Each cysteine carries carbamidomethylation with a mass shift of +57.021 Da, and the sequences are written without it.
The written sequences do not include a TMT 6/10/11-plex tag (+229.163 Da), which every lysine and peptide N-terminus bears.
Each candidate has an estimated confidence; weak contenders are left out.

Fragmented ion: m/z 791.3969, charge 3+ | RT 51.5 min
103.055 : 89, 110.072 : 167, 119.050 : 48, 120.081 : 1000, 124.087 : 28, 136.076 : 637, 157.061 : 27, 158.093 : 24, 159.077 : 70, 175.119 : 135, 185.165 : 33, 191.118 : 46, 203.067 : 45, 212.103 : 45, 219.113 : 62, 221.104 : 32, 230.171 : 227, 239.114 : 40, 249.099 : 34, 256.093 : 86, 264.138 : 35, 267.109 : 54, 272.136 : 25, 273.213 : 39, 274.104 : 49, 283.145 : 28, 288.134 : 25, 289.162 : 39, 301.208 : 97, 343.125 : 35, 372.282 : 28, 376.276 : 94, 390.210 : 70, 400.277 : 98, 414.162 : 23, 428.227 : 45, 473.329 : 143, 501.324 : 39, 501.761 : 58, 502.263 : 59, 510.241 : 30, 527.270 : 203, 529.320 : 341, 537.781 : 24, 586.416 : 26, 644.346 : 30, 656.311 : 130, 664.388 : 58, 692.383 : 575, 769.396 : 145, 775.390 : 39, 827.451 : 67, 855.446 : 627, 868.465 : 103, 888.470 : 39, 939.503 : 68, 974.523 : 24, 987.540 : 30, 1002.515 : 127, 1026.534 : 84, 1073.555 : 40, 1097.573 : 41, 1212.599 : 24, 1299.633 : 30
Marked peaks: 175.119 (y1+ +R), 289.162 (y2+ +N), 390.210 (y3+ +T), 527.270 (y4+ +H), 264.138 (y4++), 656.311 (y5+ +E), 769.396 (y6+ +I), 868.465 (y7+ +V), 939.503 (y8+ +A), 1026.534 (y9+ +S), 1097.573 (y10+ +A), 1212.599 (y11+ +D), 1299.633 (y12+ +S), 301.208 (b1+ +A), 400.277 (b2+ +V), 529.320 (b3+ +E), 692.383 (b4+ +Y), 855.446 (b5+ +Y), 1002.515 (b6+ +F), 1073.555 (b7+ +A), 158.093 (y1-NH3+), 272.136 (y2-NH3+), 510.241 (y4-NH3+), 273.213 (a1+), 372.282 (a2+), 501.324 (a3+), 664.388 (a4+), 827.451 (a5+), 974.523 (a6+), 159.077 (internal-AS), 191.118 (internal-FA-CO), 203.067 (internal-SD), 219.113 (internal-FA), 221.104 (internal-HT-H2O), 239.114 (internal-HT), 249.099 (internal-EH-H2O), 256.093 (internal-ASD-H2O), 267.109 (internal-EH), 274.104 (internal-ASD), 110.072 (H immonium), 120.081 (F immonium), 136.076 (Y immonium), 230.171 (tag ion)
Likeliest peptide: AVEYYFASDASAVIEHTNR (confidence 99%)
Modifications: only the fixed ones
Monoisotopic mass: 2371.1647 Da
Explained intensity: 86%
Cleavages seen: 18 of 18
Measured neutral mass: 2371.169 Da

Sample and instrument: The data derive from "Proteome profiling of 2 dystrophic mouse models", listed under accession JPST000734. The sample material stems from Mus musculus. Sample conditions: strain: C57BL/6 background; material: tibialis anterior muscle; health: mixed: healthy and Duchenne muscular dystrophy models; time: 16 weeks of age; multiplexed genotypes: wild type, mdx, mdx52 (3 mice each); fraction: IEF fraction 55. The protease used was trypsin. Acquisition details: instrument Q Exactive, fragmentation HCD.